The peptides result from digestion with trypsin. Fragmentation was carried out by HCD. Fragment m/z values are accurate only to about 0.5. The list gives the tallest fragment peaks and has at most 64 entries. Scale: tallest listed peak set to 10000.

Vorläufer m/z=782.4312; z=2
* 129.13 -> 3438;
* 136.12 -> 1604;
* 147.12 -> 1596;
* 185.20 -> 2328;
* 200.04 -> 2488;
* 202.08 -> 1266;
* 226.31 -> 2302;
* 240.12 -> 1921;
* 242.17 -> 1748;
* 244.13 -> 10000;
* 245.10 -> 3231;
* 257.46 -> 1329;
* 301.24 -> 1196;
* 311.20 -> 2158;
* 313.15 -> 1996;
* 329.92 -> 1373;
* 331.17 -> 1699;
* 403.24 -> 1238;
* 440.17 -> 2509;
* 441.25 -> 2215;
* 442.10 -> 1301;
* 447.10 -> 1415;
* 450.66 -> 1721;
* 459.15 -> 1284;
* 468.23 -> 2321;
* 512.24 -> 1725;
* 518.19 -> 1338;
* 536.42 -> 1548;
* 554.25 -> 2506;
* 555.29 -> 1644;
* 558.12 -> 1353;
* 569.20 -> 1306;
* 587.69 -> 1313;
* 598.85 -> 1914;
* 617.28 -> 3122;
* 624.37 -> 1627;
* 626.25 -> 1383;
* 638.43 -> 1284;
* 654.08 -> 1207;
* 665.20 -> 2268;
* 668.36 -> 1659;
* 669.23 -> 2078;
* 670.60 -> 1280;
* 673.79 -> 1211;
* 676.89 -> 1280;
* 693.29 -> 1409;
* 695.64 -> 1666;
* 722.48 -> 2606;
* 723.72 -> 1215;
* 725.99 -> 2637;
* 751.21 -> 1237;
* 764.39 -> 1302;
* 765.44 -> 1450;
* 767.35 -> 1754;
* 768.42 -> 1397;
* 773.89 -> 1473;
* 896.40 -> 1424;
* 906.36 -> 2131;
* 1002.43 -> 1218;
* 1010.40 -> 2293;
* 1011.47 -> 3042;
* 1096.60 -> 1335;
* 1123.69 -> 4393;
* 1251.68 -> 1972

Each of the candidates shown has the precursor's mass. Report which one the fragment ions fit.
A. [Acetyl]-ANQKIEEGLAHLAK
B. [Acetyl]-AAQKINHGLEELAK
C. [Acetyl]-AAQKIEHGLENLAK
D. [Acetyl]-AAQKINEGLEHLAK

D; [Acetyl]-AAQKINEGLEHLAK.

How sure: 0.99
Labelled peaks: 1123.69 y10+, 129.13 y1-H2O+, 617.28 b11++ or y11-H2O++, 725.99 y13++, 554.25 b5+, 200.04 y2-H2O+, 185.20 b2+, 468.23 y4+, 1010.40 y9+, 313.15 b3+, 1251.68 y11+, 767.35 y7+, 331.17 y3+, 668.36 b6+, 147.12 y1+, 536.42 b5-H2O+, 896.40 y8+, 693.29 y6-NH3+, 1096.60 b10+